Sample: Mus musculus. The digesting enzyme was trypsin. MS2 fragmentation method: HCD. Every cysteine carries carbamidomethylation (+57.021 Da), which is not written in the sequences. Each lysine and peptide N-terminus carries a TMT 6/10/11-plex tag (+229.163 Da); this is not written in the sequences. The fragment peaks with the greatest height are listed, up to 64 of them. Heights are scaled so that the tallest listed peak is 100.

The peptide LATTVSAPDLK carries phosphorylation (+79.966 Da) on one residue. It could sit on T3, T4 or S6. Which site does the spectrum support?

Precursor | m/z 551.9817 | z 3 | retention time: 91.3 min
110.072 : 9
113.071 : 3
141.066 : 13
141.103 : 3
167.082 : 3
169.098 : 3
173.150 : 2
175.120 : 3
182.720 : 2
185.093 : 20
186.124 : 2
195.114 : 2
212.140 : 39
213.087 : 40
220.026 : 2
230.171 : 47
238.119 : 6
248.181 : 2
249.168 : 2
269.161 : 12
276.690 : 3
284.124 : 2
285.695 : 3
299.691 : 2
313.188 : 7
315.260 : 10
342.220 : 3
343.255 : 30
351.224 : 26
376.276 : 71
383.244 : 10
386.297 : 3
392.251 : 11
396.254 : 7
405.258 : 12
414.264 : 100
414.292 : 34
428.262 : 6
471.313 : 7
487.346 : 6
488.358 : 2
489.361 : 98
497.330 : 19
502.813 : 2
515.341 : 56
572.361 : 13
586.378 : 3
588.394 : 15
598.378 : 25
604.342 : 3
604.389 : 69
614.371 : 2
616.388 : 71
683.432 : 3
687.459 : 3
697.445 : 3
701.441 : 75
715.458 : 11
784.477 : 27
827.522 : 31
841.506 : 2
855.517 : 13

Site: S6. Peptide: LATTVS[Phospho]APDLK. On the basis of b4 at 616.388 and b5 at 715.458, the site that fits is S6, not T4. S6 accounts for b3 at 515.341, b4 at 616.388 and b5 at 715.458, which T3 cannot do.

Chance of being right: 0.99
Ion assignments: y2 489.361, y4 701.441, b4 616.388, y1 376.276, y3 604.389, b3 515.341, cleaved tag 230.171, int. PD 213.087, b2 414.292, b1 343.255, b6-H3PO4 784.477, y4²⁺ 351.224, b4-H2O 598.378, int. PD-CO 185.093, b3-H2O 497.330, a4 588.394, b7-H3PO4 855.517, b5 715.458, a1 315.260, a3 487.346, int. AP-CO 141.103, a5 687.459, y3-H2O 586.378, a2 386.297, int. AP 169.098, b5-H2O 697.445, y4-H2O²⁺ 342.220, y4-H2O 683.432, y6-H3PO4 841.506, int. APD 284.124